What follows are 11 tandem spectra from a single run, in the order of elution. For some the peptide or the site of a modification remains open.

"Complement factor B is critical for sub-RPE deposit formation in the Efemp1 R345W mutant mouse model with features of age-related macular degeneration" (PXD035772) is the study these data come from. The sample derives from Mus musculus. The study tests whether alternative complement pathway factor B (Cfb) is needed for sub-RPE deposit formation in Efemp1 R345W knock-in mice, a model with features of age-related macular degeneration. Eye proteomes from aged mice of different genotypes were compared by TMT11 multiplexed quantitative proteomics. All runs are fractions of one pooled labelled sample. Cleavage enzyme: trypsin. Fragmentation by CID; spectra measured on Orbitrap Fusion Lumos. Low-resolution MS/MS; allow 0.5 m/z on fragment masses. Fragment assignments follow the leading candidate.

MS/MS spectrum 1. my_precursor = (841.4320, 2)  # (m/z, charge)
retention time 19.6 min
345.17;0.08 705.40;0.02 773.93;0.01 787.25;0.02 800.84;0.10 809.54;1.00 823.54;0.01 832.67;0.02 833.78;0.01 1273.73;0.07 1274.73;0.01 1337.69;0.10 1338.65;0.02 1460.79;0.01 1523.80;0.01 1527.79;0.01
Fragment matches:
y4: 705.40
y10: 1337.69
b1: 345.17
y10 M+1: 1338.65
First choice: (tmt)-N(deam)NM(ox)QSGVNNTK(tmt)
Probability: 0.40

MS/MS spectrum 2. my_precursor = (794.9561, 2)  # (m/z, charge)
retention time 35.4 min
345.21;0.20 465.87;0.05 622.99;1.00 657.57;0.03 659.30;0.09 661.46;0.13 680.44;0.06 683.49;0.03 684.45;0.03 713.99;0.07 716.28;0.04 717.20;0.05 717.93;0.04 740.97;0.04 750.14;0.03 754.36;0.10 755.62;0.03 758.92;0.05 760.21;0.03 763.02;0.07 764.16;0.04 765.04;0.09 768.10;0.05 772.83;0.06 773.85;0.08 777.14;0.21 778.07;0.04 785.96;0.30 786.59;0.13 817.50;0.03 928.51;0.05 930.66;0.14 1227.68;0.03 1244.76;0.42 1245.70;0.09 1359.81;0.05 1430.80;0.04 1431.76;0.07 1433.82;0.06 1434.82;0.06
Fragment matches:
y4: 661.46
y5: 817.50
y6: 930.66
y6++: 465.87
y9: 1244.76
y9++: 622.99
b1: 345.21
b4: 659.30
b6: 928.51
y9-NH3: 1227.68
b5-H2O: 754.36
p-H2O++: 785.96
y9 M+1: 1245.70
First choice: (tmt)-N(deam)GQEIRPSTK(tmt)
Probability: 0.65

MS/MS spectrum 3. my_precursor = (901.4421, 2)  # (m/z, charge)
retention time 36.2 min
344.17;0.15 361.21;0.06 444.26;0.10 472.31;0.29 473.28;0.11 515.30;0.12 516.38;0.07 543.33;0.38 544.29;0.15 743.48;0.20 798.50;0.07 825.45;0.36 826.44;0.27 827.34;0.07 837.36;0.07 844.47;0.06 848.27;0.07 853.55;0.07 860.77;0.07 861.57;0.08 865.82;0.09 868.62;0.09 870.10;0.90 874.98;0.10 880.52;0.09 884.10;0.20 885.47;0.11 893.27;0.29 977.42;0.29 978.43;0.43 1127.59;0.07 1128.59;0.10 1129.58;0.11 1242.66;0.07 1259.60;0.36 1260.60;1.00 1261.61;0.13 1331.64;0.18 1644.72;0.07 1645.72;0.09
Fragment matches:
y8: 880.52
y9: 977.42
y12: 1259.60
b1: 344.17
b2: 472.31
b3: 543.33
b6: 825.45
y12-NH3: 1242.66
a2: 444.26
a3: 515.30
p-NH3++: 893.27
b2 M+1: 473.28
b3 M+1: 544.29
First choice: (tmt)-NQAPGQPGASQW(diox)GSR
Probability: 0.35

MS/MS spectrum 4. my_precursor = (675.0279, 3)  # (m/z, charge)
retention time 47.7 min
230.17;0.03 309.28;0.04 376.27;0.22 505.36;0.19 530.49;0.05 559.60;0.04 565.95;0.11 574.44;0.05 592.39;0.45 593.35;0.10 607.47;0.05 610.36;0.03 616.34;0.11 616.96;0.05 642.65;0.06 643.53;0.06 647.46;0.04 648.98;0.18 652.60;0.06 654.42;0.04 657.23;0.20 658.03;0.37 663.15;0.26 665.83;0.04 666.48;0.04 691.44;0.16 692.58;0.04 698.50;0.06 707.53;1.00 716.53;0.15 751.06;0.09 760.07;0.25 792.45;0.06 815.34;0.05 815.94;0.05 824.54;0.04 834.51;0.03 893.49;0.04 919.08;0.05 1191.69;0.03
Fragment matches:
y1: 376.27
y2: 505.36
y3: 592.39
y4: 691.44
y5: 792.45
y6: 893.49
b10++: 530.49
b11++: 565.95
b12++: 616.34
b14++: 716.53
b15++: 760.07
y3-H2O: 574.44
b12-H2O++: 607.47
b13-H2O++: 658.03
b14-H2O++: 707.53
b15-H2O++: 751.06
b16-H2O++: 815.34
y3 M+1: 593.35
y4 M+1: 692.58
First choice: (tmt)-QASGPSSSGAATTVSEK(tmt)
Probability: 0.90

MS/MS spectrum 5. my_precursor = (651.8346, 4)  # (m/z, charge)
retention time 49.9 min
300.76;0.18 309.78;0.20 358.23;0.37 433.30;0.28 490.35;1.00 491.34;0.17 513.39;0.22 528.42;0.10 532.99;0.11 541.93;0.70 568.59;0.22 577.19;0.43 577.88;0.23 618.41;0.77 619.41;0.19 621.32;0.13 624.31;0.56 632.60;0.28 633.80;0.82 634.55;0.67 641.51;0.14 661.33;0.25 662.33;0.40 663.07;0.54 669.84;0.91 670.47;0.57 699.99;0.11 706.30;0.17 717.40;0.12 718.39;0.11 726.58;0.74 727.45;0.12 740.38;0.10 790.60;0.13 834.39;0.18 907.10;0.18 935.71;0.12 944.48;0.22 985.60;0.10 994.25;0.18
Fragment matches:
y2: 433.30
y3: 490.35
y4: 618.41
y4++: 309.78
y5: 717.40
y11++: 633.80
y12++: 662.33
y13++: 726.58
y15++: 790.60
b2: 358.23
b4: 528.42
b6: 740.38
b12++: 641.51
b13++: 669.84
b19++: 944.48
b20++: 994.25
b12-H2O++: 632.60
b18-H2O++: 907.10
b19-H2O++: 935.71
y3 M+1: 491.34
y4 M+1: 619.41
First choice: (tmt)-GAP(ox)GPDGNNGAQGPP(ox)GPQGVQGGK(tmt)
Probability: 0.65

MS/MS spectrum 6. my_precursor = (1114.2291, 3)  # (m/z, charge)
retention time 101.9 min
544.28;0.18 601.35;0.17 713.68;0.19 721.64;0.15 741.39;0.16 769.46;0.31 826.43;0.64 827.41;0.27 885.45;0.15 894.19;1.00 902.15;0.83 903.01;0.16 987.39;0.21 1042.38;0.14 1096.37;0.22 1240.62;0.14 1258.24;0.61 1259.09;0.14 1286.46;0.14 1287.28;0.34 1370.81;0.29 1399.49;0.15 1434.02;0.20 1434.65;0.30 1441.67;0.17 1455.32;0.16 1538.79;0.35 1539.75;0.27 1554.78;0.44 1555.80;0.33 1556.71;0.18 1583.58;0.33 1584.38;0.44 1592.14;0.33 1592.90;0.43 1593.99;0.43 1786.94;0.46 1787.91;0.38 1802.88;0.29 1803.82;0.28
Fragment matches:
y16: 1786.94
y16++: 894.19
y23++: 1258.24
y24++: 1286.46
y26++: 1370.81
y27++: 1399.49
b3: 544.28
b4: 601.35
b6: 769.46
b7: 826.43
b13: 1441.67
b13++: 721.64
b14: 1554.78
b26++: 1434.65
b29++: 1583.58
a6: 741.39
y16-NH3++ or y16-H2O++: 885.45
b7 M+1: 827.41
b14 M+1: 1555.80
y16 M+1: 1787.91
First choice: (tmt)-GEQGPAGP(ox)P(ox)GFQGLP(ox)GPSGTTGEVGK(tmt)P(ox)GER
Probability: 0.25
Not ruled out: (tmt)-GEQGPAGPP(ox)GFQGLP(ox)GP(ox)SGTTGEVGK(tmt)P(ox)GER (confidence 0.15)
The peaks do not settle the modification site.

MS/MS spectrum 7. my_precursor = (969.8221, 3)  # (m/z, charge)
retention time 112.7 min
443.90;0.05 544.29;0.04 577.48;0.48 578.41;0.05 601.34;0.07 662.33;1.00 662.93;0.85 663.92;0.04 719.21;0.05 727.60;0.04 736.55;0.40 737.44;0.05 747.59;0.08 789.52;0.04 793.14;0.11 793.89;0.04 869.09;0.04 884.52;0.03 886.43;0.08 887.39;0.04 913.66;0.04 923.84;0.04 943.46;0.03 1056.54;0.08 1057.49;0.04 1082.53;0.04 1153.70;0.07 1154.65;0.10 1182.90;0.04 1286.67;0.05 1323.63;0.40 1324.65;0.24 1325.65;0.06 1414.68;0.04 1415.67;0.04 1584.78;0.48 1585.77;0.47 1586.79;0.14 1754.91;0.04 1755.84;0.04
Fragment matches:
y6: 789.52
y7: 886.43
y7++: 443.90
y8: 943.46
y9: 1056.54
y10: 1153.70
y10++: 577.48
y12: 1323.63
y12++: 662.33
y13++: 719.21
y14++: 747.59
y17++: 913.66
y23++: 1182.90
b3: 544.29
b7: 884.52
b9: 1082.53
b11: 1286.67
b12: 1414.68
b13++: 736.55
b14: 1584.78
b14++: 793.14
b16: 1754.91
b16-H2O++: 869.09
y7 M+1: 887.39
y9 M+1: 1057.49
y12 M+1: 1324.65
b12 M+1: 1415.67
b14 M+1: 1585.77
b16 M+1: 1755.84
First choice: (tmt)-GEQGP(ox)P(ox)GPTGFQGLP(ox)GPP(ox)GPP(ox)GEGGK(tmt)
Probability: 0.55
Not ruled out: (tmt)-GEQGPP(ox)GP(ox)TGFQGLP(ox)GPP(ox)GPP(ox)GEGGK(tmt) (confidence 0.15)
The peaks do not settle the modification site.

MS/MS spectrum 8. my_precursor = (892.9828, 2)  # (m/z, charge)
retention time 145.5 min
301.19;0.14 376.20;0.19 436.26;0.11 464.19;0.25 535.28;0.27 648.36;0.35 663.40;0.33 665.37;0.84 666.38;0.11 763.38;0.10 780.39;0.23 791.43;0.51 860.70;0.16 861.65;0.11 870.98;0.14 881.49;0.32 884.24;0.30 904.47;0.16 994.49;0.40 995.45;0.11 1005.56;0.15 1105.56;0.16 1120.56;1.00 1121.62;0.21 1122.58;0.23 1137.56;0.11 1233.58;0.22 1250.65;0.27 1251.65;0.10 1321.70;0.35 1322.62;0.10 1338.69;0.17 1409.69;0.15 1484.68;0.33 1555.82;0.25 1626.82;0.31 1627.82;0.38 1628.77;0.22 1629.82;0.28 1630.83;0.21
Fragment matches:
y1: 376.20
y3: 665.37
y4: 780.39
y5: 881.49
y6: 994.49
y7: 1122.58
y8: 1250.65
y9: 1321.70
y10: 1484.68
b1: 301.19
b2: 464.19
b3: 535.28
b4: 663.40
b5: 791.43
b6: 904.47
b7: 1005.56
b8: 1120.56
b9: 1338.69
b10: 1409.69
y3-NH3: 648.36
y7-NH3: 1105.56
y8-NH3: 1233.58
a2: 436.26
y4-NH3 or a5: 763.38
p-H2O++: 884.24
y3 M+1: 666.38
y6 M+1: 995.45
b8 M+1: 1121.62
y8 M+1: 1251.65
y9 M+1: 1322.62
First choice: (tmt)-AYAQQLTDW(diox)AK(tmt)
Probability: 0.90

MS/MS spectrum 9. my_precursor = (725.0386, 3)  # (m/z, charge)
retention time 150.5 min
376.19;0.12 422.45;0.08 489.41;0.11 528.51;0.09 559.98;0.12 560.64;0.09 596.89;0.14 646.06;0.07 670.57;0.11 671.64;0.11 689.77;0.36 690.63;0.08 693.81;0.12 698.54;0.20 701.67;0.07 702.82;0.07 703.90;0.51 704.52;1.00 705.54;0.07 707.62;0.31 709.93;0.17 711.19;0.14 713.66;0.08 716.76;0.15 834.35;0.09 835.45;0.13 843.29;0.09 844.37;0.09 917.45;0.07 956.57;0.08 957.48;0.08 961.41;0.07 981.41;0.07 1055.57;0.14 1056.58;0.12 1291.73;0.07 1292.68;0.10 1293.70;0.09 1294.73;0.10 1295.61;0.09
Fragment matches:
y8: 834.35
y9: 981.41
y10++: 559.98
y13++: 701.67
b6: 843.29
b6++: 422.45
b7: 956.57
b8: 1055.57
b9++: 596.89
b10++: 670.57
b11-H2O++: 689.77
First choice: (tmt)-LDAENAIVHM(ox)GGQW(kyn)LGGR
Probability: 0.35

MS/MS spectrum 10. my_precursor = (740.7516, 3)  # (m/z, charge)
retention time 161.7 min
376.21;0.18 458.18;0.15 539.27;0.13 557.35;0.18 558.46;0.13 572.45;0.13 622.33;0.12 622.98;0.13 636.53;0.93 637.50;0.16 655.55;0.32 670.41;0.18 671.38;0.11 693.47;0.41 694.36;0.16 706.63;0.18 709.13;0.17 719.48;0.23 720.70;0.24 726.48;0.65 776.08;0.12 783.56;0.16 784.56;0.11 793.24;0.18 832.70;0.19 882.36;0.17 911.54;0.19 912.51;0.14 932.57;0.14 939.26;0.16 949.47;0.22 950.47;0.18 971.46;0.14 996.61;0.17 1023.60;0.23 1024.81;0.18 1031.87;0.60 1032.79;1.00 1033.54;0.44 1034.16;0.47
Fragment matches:
y1: 376.21
y3: 636.53
y6: 971.46
y9++: 655.55
y11++: 776.08
y14++: 939.26
b2: 458.18
b3: 557.35
b4: 670.41
b5: 783.56
b6: 911.54
b12++: 793.24
y2 or b3-H2O: 539.27
y10++ or y4-H2O: 719.48
y12++ or b13-H2O++: 832.70
y3 M+1: 637.50
b6 M+1: 912.51
First choice: (tmt)-NNVILQPLQPDTPYK(tmt) + a sodium ion in place of a proton (+21.982 Da) (site open)
Probability: 0.90

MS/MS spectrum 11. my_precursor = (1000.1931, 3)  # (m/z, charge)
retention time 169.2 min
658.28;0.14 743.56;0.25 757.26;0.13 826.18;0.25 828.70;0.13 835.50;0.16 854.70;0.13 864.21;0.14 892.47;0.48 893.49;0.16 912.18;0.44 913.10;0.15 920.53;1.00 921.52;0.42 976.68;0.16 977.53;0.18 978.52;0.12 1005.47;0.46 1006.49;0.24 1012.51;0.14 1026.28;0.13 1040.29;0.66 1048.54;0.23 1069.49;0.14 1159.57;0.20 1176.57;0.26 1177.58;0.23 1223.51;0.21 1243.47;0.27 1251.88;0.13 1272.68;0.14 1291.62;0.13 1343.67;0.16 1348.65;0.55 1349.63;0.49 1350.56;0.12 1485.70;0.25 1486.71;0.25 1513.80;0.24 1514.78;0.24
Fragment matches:
y10: 920.53
y12: 1048.54
y13: 1176.57
y14: 1291.62
y15: 1348.65
y16: 1485.70
y16++: 743.56
y18++: 828.70
y19++: 864.21
b6: 835.50
b7: 892.47
b8: 1005.47
b10: 1159.57
b11: 1272.68
b12: 1343.67
b14: 1513.80
b15++: 826.18
b16++: 854.70
b17++: 912.18
b20++: 1040.29
b25++: 1251.88
a8: 977.53
b7 M+1: 893.49
y10 M+1: 921.52
b8 M+1: 1006.49
y13 M+1: 1177.58
y15 M+1: 1349.63
y16 M+1: 1486.71
b14 M+1: 1514.78
First choice: (tmt)-GYSGLQGLPGLAGLHGDQGAP(ox)GPVGPAGPR
Probability: 0.30